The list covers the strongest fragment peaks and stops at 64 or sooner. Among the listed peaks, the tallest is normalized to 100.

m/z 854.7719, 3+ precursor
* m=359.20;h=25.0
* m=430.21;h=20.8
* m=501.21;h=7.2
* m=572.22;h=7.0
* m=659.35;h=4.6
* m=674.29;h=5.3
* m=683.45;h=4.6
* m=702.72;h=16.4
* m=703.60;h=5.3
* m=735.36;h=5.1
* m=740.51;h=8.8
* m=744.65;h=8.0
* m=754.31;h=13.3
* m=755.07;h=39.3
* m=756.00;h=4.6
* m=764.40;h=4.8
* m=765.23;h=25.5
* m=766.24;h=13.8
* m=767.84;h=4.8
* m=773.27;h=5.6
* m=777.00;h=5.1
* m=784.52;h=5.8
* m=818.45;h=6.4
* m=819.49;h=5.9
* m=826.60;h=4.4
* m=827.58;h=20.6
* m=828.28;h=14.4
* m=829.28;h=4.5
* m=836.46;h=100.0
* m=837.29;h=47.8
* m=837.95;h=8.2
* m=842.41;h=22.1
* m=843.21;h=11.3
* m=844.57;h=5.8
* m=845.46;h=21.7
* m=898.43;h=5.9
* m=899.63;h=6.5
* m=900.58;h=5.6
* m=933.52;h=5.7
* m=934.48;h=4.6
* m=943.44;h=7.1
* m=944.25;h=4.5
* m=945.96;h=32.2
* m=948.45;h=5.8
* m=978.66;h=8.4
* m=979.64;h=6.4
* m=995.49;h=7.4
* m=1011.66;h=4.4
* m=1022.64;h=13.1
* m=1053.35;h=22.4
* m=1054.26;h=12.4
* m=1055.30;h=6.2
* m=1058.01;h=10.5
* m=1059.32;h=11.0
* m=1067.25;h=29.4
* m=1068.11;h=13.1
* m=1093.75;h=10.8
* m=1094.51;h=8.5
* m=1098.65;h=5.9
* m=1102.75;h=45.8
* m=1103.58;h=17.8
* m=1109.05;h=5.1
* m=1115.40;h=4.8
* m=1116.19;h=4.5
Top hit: LLNSQAAAELSSAASSLTTSSAAAPSR (prob. 0.90)
Elemental formula: C105H180N32O42; Explained intensity: 23%; Bonds covered: 9 of 26; From protein: Uncharacterized protein (CHLRE_07g324000v5, A0A2K3DJ82); Protein positions: 743-769; Precursor neutral mass: 2561.294 Da; Order not fixed by the main ion series: L1-E9, S12-L17, T18-S20, P25-R27
Interpreted peaks: {"359.20": "y3", "430.21": "y4", "501.21": "y5", "572.22": "y6", "659.35": "y7", "898.43": "b9", "948.45": "y10", "1011.66": "b10", "1022.64": "b22-H2O++", "1058.01": "b23-H2O++", "1067.25": "b23++", "1093.75": "b24-H2O++", "1098.65": "b11", "1102.75": "b24++"}

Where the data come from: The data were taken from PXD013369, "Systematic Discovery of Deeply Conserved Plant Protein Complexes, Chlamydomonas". Taxonomy: Chlamydomonas reinhardtii. The sample: run type: fraction series; strain: UTEX 2337 (cell wall-less); material: whole cells; extract: nuclear extract (CelLytic PN kit); method: size exclusion fractionation (BioSep-SEC-s4000), Orbitrap Fusion; fraction: 14. Proteins were proteolysed with trypsin. Low-resolution MS/MS; allow 0.5 m/z on fragment masses.